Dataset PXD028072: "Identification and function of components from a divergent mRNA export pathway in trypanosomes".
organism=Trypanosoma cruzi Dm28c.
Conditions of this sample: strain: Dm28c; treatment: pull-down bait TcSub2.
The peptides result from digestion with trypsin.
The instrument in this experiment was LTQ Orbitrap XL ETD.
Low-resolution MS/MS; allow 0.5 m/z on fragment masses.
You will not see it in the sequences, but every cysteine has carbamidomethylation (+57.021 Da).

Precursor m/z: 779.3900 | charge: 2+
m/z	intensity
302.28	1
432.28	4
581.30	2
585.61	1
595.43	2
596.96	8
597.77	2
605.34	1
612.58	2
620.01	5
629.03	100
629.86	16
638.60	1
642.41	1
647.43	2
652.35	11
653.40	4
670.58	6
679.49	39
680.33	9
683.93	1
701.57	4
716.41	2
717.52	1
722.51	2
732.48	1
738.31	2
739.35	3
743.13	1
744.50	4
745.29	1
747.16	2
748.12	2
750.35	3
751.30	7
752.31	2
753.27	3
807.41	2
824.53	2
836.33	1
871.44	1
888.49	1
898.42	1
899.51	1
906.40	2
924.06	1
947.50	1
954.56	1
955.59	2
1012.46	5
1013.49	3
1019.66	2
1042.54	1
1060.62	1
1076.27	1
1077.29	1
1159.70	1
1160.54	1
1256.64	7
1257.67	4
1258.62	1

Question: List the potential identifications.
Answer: SITPM(+15.99)GGFVGYGTVR
Estimated confidence: confident

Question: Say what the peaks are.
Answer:
- 432.28: y4
- 629.03: y12^2+
- 652.35: y6
- 653.40: y6 iso1
- 679.49: y13^2+
- 751.30: y7
- 752.31: y7 iso1
- 906.40: b9
- 1012.46: y10
- 1013.49: y10 iso1
- 1256.64: y12
- 1257.67: y12 iso1

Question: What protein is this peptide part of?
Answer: Ribosomal protein L13 (TCDM_02783, V5B599), residues 348 to 362.